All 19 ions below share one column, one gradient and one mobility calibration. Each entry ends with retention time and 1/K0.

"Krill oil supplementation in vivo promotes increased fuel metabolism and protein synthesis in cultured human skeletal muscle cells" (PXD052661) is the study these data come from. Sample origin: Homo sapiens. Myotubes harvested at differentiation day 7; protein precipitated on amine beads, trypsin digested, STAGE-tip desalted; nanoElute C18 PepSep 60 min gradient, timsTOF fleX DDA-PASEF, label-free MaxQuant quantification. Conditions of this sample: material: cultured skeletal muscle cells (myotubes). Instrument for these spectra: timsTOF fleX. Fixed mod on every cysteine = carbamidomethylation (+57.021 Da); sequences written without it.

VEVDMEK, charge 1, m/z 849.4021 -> 1/K0 1.211, RT 11.2 min
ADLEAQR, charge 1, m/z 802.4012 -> 1/K0 1.169, RT 7.5 min
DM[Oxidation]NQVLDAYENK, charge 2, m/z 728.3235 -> 1/K0 0.915, RT 20.6 min
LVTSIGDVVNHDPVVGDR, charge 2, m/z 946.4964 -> 1/K0 1.073, RT 29.8 min
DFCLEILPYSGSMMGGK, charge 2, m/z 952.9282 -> 1/K0 1.027, RT 52.4 min
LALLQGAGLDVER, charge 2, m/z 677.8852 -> 1/K0 0.902, RT 35.5 min
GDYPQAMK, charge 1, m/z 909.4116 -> 1/K0 1.244, RT 9.9 min
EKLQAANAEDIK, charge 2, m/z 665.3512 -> 1/K0 0.911, RT 10.5 min
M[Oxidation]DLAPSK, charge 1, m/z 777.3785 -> 1/K0 1.162, RT 7.9 min
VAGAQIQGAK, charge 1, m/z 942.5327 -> 1/K0 1.275, RT 8.4 min
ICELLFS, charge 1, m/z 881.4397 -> 1/K0 1.247, RT 39.8 min
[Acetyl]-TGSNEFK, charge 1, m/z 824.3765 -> 1/K0 1.207, RT 12.1 min
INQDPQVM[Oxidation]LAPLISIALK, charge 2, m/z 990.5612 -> 1/K0 1.089, RT 54.1 min
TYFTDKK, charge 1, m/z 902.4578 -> 1/K0 1.267, RT 7.6 min
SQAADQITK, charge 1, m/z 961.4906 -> 1/K0 1.268, RT 7.6 min
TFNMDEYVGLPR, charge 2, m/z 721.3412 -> 1/K0 0.917, RT 35.4 min
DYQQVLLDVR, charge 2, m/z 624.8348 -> 1/K0 0.862, RT 32.6 min
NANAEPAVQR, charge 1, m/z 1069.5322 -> 1/K0 1.275, RT 7.8 min
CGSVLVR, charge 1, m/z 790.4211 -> 1/K0 1.181, RT 10.4 min